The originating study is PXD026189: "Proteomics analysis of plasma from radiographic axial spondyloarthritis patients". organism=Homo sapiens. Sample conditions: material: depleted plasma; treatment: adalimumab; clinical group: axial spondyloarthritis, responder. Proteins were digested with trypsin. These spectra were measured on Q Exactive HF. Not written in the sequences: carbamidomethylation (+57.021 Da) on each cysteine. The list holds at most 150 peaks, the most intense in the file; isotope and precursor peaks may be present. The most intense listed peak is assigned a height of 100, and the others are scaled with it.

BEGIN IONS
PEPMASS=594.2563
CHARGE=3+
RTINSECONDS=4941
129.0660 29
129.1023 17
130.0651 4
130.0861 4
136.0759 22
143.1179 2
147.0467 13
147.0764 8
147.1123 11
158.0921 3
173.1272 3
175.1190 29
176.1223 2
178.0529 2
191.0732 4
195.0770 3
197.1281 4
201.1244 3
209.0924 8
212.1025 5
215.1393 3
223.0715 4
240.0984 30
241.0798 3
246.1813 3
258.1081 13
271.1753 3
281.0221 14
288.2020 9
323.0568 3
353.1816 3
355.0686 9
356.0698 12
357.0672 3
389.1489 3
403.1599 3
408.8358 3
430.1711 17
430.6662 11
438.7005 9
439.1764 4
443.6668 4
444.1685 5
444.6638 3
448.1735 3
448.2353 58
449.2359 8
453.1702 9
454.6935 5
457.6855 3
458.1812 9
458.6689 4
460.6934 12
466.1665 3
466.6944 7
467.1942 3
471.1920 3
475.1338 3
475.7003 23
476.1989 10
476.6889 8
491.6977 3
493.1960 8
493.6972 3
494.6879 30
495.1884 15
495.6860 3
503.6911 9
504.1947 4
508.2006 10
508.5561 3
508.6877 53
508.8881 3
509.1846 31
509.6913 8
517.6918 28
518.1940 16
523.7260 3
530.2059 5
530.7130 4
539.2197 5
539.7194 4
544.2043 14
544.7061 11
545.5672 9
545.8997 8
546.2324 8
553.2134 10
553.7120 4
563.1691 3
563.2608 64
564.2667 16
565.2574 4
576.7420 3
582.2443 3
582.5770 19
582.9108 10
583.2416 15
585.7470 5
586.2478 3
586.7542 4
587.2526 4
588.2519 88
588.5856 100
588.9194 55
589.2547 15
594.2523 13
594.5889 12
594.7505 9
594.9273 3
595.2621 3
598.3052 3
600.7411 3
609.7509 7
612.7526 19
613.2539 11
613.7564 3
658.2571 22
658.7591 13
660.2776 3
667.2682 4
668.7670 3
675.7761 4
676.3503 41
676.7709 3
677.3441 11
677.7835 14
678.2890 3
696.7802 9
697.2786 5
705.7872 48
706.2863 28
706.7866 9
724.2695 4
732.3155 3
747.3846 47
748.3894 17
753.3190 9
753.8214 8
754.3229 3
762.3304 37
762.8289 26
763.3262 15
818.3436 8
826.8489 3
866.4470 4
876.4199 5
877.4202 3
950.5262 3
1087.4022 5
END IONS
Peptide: EQLGEFYEALDCLR and a calcium ion in place of two protons (+37.947 Da), position not fixed by the fragments
Confidence: probable
Other possibilities: n/a
Observed mass: 1779.747 Da
Fragment matches:
136.0759 → imm Y
158.0921 → y1-NH3
175.1190 → y1
176.1223 → y1 M+1
240.0984 → b2-H2O
241.0798 → b2-NH3
258.1081 → b2
271.1753 → y2-NH3
288.2020 → y2
353.1816 → b3-H2O
389.1489 → int. LDC
448.2353 → y3
449.2359 → y3 M+1
457.6855 → y7^2
508.5561 → y12^3
508.8881 → y12^3 M+1
530.2059 → y8-H2O^2
539.2197 → y8^2
539.7194 → y8^2 M+1
563.2608 → y4
564.2667 → y4 M+1
588.2519 → p-H2O^3
588.5856 → p-H2O^3 M+1
588.9194 → p-H2O^3 M+2
589.2547 → p-H2O^3 M+3
594.2523 → p^3
594.5889 → p^3 M+1
594.9273 → p^3 M+2
595.2621 → p^3 M+3
612.7526 → y9^2
613.2539 → y9^2 M+1
613.7564 → y9^2 M+2
668.7670 → y10-NH3^2
676.3503 → y5
696.7802 → y11-H2O^2
697.2786 → y11-H2O^2 M+1
705.7872 → y11^2
706.2863 → y11^2 M+1
706.7866 → y11^2 M+2
747.3846 → y6
748.3894 → y6 M+1
753.3190 → y12-H2O^2
753.8214 → y12-H2O^2 M+1
754.3229 → y12-H2O^2 M+2
762.3304 → y12^2
762.8289 → y12^2 M+1
763.3262 → y12^2 M+2
1087.4022 → b9-H2O